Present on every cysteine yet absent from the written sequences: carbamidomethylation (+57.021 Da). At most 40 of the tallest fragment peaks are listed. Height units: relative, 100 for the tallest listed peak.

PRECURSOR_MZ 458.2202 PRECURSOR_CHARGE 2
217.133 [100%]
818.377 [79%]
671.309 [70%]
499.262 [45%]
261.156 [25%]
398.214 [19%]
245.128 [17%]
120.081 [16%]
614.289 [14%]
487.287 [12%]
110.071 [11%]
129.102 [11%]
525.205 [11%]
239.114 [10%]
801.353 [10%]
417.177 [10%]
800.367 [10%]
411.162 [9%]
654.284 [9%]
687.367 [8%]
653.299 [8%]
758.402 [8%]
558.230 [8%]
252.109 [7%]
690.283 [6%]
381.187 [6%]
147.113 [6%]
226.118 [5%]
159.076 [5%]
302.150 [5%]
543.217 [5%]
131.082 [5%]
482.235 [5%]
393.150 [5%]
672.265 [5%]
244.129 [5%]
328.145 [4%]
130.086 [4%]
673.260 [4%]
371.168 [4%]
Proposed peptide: PFGN(+0.98)THNK
Match probability: 99%
Lower-ranked matches: none close
Mods: deamidation on N4 | Formula: C40H58N12O13 | Mass error: +1.3 ppm | Intensity explained: 85% | Bond coverage: 7 of 7 | From protein: Creatine kinase M-type (CKM, P06732) | Position in protein: 2-9
Fragment matches: immonium H (110.07); immonium F (120.08); y1-H2O (129.10); y1-NH3 (130.09); y1 (147.11); a2 (217.13); internal TH (239.11); y2-NH3 (244.13); b2 (245.13); internal HN (252.11); y2 (261.16); b3 (302.15); b6 2+ (328.15); y3-NH3 (381.19); y3 (398.21); internal GN(+0.98)TH (411.16); b4 (417.18); y4-NH3 (482.24); y4 (499.26); y5 (614.29); y6-H2O (653.30); y6-NH3 (654.28); y6 (671.31); y7-H2O (800.37); y7-NH3 (801.35); y7 (818.38)

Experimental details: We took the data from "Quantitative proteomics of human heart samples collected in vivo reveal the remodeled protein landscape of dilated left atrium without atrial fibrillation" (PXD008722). Sample species: Homo sapiens. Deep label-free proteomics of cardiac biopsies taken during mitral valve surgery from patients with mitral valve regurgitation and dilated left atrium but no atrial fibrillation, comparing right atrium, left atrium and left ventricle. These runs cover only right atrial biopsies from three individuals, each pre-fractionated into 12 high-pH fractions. Experimental condition: material: right atrium biopsy; clinical group: mitral valve regurgitation; fraction: 6. The proteins were cleaved with trypsin. The instrument was Q Exactive, and the fragmentation method was HCD.